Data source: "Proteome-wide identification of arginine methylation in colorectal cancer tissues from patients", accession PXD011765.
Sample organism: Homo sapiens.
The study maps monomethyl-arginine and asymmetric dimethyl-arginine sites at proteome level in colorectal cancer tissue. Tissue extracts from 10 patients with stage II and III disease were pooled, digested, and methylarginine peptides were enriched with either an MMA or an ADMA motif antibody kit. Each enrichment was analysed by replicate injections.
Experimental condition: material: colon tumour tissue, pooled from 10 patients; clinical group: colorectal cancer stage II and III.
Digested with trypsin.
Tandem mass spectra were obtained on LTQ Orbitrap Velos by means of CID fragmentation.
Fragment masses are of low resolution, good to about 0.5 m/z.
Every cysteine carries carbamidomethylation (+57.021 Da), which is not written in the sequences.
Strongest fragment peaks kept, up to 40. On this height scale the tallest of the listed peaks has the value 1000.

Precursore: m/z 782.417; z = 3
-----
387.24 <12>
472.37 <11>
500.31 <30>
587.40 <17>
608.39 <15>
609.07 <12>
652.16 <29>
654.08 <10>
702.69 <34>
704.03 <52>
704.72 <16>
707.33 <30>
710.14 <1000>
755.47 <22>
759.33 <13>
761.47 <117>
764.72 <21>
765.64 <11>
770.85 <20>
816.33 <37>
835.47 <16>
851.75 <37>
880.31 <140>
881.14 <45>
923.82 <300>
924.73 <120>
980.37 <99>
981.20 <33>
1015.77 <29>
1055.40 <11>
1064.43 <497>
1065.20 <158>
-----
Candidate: M[Oxidation]APALSGANLTSPR[Dimethyl]VPLSAYER
Conf.: strong
Modifications: oxidation on M1 and dimethylation on R14
Formula: C102H169N29O32S
Calculated mass: 2344.2209 Da
Protein's organism: Homo sapiens
Order not shown by the fragments: M1-A2, N9-L10, S12-R22
What each peak is:
652.16  y11²⁺
702.69  y12²⁺
816.33  y14²⁺
851.75  y15²⁺
880.31  y16²⁺
923.82  y17²⁺
980.37  y18²⁺
1015.77  y19²⁺
1064.43  y20²⁺
710.14  y20³⁺
500.31  b5